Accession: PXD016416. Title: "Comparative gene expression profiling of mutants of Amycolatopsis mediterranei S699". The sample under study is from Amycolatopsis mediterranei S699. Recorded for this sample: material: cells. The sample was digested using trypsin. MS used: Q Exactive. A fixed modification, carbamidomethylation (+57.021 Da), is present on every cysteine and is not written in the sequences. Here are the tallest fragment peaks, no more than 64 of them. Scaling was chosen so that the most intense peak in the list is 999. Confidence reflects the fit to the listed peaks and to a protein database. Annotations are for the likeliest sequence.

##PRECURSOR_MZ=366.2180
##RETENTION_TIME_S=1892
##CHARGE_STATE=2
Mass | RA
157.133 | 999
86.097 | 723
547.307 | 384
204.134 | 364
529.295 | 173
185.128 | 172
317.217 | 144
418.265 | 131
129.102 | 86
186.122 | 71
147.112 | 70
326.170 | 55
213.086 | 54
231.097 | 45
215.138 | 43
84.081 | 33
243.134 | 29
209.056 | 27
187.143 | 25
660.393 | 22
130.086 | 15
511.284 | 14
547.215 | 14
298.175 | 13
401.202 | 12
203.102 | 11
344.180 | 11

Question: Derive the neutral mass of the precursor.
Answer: 730.421 Da. Working: subtract the proton mass 1.00728 from the m/z, then multiply by 2.

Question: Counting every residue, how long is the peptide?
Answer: 7 residues in total.

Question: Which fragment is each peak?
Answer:
84.081	imm. K-NH3
86.097	imm. L/I
129.102	y1-H2O
130.086	y1-NH3
147.112	y1
157.133	a2
185.128	b2
186.122	y2-H2O
187.143	int(TI-CO)
203.102	int(ET-CO)
204.134	y2
213.086	int(ET-H2O)
215.138	int(TI)
231.097	int(ET)
243.134	int(IE)
317.217	y3
326.170	int(IET-H2O)
344.180	int(IET)
401.202	int(ETIG)
418.265	y4
529.295	y5-H2O
547.307	y5
660.393	y6

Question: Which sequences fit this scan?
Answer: AIETIGK (very high)

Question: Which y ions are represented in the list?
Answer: y1, y2, y3, y4, y5 and y6.

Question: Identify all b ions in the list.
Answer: b2.

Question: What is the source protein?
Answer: Small ribosomal subunit protein bS16 (rpsP, A0A9R0NTQ6), residues 33 to 39.